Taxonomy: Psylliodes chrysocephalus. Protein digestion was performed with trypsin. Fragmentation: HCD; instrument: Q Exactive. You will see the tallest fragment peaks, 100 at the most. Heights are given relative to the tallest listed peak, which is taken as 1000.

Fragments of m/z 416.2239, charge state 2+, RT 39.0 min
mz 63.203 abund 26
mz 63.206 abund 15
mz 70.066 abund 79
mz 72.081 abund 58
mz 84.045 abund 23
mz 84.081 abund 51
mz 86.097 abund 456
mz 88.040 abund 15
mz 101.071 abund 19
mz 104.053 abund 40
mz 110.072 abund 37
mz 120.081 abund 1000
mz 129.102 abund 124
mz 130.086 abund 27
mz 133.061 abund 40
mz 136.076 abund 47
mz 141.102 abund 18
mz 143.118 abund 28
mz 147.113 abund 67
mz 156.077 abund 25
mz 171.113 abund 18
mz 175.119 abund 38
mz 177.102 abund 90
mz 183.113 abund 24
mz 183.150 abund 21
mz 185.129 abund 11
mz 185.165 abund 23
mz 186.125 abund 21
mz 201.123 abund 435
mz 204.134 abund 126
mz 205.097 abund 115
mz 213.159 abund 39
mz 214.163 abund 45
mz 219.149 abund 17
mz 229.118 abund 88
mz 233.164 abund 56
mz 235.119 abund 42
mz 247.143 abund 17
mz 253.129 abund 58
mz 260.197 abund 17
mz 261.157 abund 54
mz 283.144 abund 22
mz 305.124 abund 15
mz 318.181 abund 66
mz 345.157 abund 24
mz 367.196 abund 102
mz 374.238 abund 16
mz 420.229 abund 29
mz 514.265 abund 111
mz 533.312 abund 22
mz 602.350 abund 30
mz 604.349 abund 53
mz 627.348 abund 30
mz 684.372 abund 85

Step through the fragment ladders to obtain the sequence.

Neutral mass 830.433 Da (precursor m/z 416.2239, 2+).

y ladder, read from the C-terminal end, beginning with water plus a proton (19.018):
y1 147.113: +128.095 = K
y2 204.134: +57.021 = G
y3 367.196: +163.062 = Y
y4 514.265: +147.069 = F
y5 627.348: +113.083 = L/I
y6 684.372: +57.024 = G
Gap from the last y ion to MH+: 147.07 = F

b ladder from the N-terminus, baseline proton = 1.007:
b2 205.097: +204.090 = maybe F + G; order not shown
b3 318.181: +113.084 = L/I

The peptide matched here is FGIFYGK; its mass is calculated as 830.433 Da. The ladders do not distinguish L from I.

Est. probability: 99%
Fragment annotation:
  147.113 y1
  204.134 y2
  367.196 y3
  514.265 y4
  627.348 y5
  684.372 y6
  205.097 b2
  318.181 b3
  129.102 y1-H2O
  130.086 y1-NH3
  186.125 y2-H2O
  177.102 a2
  143.118 int(GI-CO)
  171.113 int(GI)
  233.164 int(IF-CO)
  261.157 int(IF)
  84.081 imm K-NH3
  86.097 imm L/I
  120.081 imm F
  136.076 imm Y